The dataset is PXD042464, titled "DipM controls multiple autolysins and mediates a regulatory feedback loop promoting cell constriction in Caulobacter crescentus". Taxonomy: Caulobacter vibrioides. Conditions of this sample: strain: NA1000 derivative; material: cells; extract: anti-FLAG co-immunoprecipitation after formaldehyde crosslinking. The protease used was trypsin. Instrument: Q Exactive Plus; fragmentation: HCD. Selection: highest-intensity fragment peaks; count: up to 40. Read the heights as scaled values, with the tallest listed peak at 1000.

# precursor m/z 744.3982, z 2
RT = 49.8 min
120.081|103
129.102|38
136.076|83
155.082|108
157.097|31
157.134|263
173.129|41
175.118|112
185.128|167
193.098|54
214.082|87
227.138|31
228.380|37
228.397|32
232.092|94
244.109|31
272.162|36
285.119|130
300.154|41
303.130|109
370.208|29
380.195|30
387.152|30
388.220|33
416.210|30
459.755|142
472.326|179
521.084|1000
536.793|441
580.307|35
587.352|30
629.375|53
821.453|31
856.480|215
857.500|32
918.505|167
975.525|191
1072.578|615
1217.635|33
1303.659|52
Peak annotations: F immonium at 120.081, internal PG at 155.082, a2 at 157.134, y1 at 175.118, b2 at 185.128, internal SGS-H2O at 214.082, internal SGS at 232.092, b3 at 272.162, internal DAL at 300.154, a5 at 388.220, b5 at 416.210, y8²⁺ at 459.755, y4 at 472.326, y10²⁺ at 536.793, y11²⁺ at 580.307, y5 at 587.352, y7 at 821.453, y8 at 918.505, y9 at 975.525, y10 at 1072.578, y13 at 1303.659
ID: ALSGSPGPSFDALIR
ID confidence: near certain, 99%
Mods: none | Formula: C66H106N18O21 | Monoisotopic mass: 1486.7780 Da | Precursor error: +2.6 ppm | Bond coverage: 10 of 14 | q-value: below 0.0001 | Protein's organism: Caulobacter vibrioides